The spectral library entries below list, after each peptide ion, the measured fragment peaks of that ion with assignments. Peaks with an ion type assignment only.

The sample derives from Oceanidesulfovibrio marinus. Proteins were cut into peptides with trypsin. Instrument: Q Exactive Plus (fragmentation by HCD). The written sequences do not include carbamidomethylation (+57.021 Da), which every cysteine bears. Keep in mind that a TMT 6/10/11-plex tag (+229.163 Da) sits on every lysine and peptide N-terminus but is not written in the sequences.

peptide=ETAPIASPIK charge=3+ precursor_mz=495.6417
157.097 7 int(SP-CO)
183.149 30 int(PI-CO)
185.092 7 int(SP)
211.144 8 int(PI)
230.170 21 intact tag
293.709 52 y3^2+
337.225 7 y4^2+
363.739 9 y5-H2O^2+
376.275 83 y1
460.260 9 b2
489.359 40 y2
503.302 6 a3
531.297 100 b3
586.411 64 y3
628.350 8 b4
673.443 16 y4
713.438 9 a5
726.469 7 y5-H2O
741.433 39 b5
744.481 9 y5
812.471 15 b6
ID confidence: 0.99

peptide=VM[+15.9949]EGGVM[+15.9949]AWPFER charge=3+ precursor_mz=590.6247
120.081 100 F immonium
159.091 45 W immonium
175.119 30 y1
230.170 14 intact tag
274.645 12 y4^2+
531.254 7 y4-NH3
548.282 71 y4
577.317 61 a3
655.361 7 b5-CH4SO
719.357 32 b5
734.359 14 y5
805.399 20 y6
818.425 28 b6
888.435 9 y7-CH4SO
1036.500 9 b8
ID confidence: 0.99